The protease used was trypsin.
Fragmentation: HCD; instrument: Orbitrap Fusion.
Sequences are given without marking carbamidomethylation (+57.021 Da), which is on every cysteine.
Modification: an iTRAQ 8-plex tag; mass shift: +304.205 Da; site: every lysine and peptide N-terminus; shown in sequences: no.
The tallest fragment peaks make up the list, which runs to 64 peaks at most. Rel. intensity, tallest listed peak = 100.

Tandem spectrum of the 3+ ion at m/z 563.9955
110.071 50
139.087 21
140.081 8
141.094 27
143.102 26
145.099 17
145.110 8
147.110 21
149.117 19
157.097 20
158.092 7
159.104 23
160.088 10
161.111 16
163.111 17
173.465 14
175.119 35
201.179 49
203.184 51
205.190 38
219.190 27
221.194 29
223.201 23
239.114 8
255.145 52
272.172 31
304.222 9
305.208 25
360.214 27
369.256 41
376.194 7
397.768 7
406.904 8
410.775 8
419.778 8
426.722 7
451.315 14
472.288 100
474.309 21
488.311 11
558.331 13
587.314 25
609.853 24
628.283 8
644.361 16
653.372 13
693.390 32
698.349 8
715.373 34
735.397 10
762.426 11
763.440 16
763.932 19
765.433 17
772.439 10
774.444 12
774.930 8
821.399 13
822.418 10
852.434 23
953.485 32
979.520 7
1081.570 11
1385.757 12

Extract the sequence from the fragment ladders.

Precursor m/z = 563.9955, charge = 3+, neutral mass = 1688.965 Da.

For the y series, read from the C-terminus and start from water plus a proton (19.018):
y1 175.119: +156.101 = R
y2 272.172: +97.053 = P
y4 472.288: +200.116 = a gap that could be L/I + S, or T + V
y5 587.314: +115.026 = D
y6 715.373: +128.059 = Q
y7 852.434: +137.061 = H
y8 953.485: +101.051 = T
Gap from the last y ion to MH+: 736.49 = K(+304.21) with the terminal +304.21

The steps fix KTHQD[gap 200.116]PR, where a mass stands for residues that they leave open.

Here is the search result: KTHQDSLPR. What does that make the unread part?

200.116: SL, 200.116 by calculation
Calculated mass 1688.978 Da; observed 1688.965 Da.

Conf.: 0.99
What each peak is:
472.288  y4
255.145  y2-NH3
110.071  immonium H
369.256  b1 2+
175.119  y1
715.373  y6
953.485  y8
272.172  y2
587.314  y5
609.853  b5 2+
852.434  y7
644.361  b6-H2O 2+
558.331  precursor-NH3 3+
653.372  b6 2+
488.311  b3 2+
410.775  b2-H2O 2+
419.778  b2 2+
239.114  internal-TH
698.349  y6-NH3
426.722  y7 2+
158.092  y1-NH3